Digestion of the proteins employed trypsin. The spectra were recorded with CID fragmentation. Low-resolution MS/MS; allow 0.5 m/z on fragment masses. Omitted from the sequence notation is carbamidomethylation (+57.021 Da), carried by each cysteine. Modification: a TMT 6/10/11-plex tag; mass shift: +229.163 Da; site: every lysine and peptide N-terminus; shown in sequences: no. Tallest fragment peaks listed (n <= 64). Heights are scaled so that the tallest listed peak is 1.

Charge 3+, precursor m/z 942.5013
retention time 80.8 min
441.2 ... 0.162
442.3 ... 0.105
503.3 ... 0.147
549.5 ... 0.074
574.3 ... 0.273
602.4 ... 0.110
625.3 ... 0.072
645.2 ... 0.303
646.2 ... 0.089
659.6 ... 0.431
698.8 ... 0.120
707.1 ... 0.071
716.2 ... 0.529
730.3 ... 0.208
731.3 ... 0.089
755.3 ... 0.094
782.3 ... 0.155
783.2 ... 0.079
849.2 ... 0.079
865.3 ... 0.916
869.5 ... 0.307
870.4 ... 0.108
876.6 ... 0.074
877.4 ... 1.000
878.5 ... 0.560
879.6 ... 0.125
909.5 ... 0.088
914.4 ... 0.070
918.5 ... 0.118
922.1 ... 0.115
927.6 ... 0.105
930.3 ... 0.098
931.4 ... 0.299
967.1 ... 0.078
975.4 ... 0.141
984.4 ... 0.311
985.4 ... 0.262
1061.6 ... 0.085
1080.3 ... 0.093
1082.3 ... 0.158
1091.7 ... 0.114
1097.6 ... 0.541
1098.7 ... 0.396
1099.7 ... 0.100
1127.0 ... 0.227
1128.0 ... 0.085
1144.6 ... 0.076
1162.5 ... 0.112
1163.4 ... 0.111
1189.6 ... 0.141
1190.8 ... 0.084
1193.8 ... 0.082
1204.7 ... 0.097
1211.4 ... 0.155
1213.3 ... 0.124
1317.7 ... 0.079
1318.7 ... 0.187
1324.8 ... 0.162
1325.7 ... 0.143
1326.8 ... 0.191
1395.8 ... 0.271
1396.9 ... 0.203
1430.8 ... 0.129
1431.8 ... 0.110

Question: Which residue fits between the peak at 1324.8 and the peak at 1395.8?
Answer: With a residue mass of 71.0, alanine (A) matches the gap of 71.0.

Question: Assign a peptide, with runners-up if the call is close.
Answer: {"VLCQFPSQQIANILDSHAATLNR": "high, 99%"}

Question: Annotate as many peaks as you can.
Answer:
  503.3 y4
  574.3 y5
  645.2 y6
  782.3 y7
  869.5 y8
  984.4 y9
  1097.6 y10
  549.5 y10++
  1324.8 y12
  1395.8 y13
  698.8 y13++
  755.3 y14++
  975.4 y18++
  602.4 b3
  730.3 b4
  877.4 b5
  1061.6 b7
  1189.6 b8
  1317.7 b9
  1430.8 b10
  865.3 b13++
  1127.0 b18++
  1162.5 b19++
  646.2 y6 isotope
  731.3 b4 isotope
  783.2 y7 isotope
  870.4 y8 isotope
  878.5 b5 isotope
  1098.7 y10 isotope
  1325.7 y12 isotope
  1396.9 y13 isotope
  1431.8 b10 isotope